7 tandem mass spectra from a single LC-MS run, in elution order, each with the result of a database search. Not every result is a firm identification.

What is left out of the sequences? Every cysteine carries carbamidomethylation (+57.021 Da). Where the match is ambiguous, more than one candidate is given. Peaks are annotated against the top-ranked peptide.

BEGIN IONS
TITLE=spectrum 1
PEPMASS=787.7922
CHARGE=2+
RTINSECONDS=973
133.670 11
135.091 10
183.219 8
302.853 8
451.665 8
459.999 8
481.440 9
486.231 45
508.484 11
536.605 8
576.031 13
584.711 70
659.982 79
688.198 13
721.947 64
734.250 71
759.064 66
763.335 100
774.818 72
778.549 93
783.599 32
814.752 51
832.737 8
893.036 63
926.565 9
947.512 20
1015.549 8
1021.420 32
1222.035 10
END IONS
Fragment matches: no assignments
Peptide: not identified

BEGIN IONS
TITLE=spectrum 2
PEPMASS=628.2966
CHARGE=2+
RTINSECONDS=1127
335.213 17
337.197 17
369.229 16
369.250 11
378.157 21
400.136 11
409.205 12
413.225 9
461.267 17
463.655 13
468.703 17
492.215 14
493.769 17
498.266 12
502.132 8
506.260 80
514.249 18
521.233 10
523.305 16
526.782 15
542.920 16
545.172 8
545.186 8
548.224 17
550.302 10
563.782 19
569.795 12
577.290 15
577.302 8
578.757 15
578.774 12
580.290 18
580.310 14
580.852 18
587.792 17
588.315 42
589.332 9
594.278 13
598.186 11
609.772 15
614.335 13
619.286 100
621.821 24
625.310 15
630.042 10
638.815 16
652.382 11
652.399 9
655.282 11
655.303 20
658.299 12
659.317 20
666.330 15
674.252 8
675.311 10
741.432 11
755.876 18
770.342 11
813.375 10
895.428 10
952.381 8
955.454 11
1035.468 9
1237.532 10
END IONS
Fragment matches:
369.23	y3 +PPR
498.27	y4 +E
619.29	precursor-H2O^2+
Peptide: ALGEEEEEPPR [40%]

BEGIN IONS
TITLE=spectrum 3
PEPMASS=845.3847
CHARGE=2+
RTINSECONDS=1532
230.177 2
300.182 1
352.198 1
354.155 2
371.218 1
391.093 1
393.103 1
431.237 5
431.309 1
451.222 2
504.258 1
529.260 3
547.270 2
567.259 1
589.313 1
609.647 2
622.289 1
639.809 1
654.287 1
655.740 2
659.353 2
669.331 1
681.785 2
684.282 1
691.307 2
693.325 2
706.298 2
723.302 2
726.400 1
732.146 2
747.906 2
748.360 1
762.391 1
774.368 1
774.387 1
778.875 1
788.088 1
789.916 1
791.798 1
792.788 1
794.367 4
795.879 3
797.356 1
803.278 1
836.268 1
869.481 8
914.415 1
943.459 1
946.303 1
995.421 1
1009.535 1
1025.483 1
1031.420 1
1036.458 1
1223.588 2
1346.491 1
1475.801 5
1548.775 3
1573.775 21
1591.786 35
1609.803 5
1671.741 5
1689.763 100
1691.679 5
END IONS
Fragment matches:
431.24	y3 +QQR
659.35	y5 +LD
869.48	y7 +PL
567.26	b5
654.29	b6 +S
1031.42	b9 +S[Phospho]PL
723.30	b7-H3PO4
803.28	b7-H2O
1689.76	precursor
Peptide: KTS[Phospho]AVSS[Phospho]PLLDQQR [45%] / KT[Phospho]SAVSS[Phospho]PLLDQQR [35%] / KTSAVS[Phospho]S[Phospho]PLLDQQR [5%]
Too few site-determining ions to place the modification firmly.

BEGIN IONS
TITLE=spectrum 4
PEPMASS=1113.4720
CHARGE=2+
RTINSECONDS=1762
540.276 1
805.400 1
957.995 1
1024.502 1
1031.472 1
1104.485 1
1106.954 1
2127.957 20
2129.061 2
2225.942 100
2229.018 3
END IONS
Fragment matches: no assignments
Peptide: no peptide assigned

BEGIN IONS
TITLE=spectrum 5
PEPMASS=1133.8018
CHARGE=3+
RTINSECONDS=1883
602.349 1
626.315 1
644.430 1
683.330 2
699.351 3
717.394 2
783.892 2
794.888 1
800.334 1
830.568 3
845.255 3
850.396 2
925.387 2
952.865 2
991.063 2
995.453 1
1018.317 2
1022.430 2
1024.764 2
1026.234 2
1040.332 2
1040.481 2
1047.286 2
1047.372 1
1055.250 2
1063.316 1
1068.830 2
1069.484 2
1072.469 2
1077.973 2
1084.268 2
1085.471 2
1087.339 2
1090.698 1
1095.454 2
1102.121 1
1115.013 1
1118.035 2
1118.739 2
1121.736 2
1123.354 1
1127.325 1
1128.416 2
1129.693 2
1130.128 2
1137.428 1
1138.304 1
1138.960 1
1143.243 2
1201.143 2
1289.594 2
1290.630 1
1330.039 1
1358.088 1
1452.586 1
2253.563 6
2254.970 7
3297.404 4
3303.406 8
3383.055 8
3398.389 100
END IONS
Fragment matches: no assignments
Peptide: not identified

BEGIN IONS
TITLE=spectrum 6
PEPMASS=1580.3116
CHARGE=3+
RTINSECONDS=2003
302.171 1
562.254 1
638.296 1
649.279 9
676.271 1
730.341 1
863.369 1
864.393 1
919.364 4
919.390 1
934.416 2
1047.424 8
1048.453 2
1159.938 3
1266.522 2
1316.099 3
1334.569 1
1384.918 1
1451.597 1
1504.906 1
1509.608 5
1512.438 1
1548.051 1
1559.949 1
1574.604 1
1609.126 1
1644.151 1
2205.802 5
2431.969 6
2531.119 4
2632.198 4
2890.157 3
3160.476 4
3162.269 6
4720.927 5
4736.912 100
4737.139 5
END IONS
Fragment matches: no assignments
Peptide: no confident match

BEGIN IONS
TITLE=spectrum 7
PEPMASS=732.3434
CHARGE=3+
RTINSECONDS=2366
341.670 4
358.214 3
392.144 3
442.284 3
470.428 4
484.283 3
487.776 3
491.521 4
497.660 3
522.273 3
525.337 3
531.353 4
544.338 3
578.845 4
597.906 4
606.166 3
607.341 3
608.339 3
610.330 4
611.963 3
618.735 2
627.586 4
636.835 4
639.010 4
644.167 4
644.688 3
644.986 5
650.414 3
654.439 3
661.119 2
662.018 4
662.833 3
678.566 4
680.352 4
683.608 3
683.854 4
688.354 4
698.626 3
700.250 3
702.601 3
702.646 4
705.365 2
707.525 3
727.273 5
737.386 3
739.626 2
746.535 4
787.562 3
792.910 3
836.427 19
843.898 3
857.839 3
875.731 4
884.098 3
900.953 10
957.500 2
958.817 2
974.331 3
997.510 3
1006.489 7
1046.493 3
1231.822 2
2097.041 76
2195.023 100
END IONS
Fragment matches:
358.21	y4
792.91	y15^2+
836.43	y16^2+ +S
900.95	y17^2+ +E
957.50	y18^2+ +L
683.85	y13-H2O^2+
2195.02	precursor
Peptide: NS[Phospho]LESISSIDRELSPEGPGK [90%]

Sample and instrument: The sample analysed here came from Homo sapiens. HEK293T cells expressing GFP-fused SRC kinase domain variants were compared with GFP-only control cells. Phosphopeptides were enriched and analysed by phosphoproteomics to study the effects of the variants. Sample details: strain: HEK293T; material: cell lysate; extract: TiO2 phosphopeptide enrichment. Proteins were subjected to digestion with trypsin.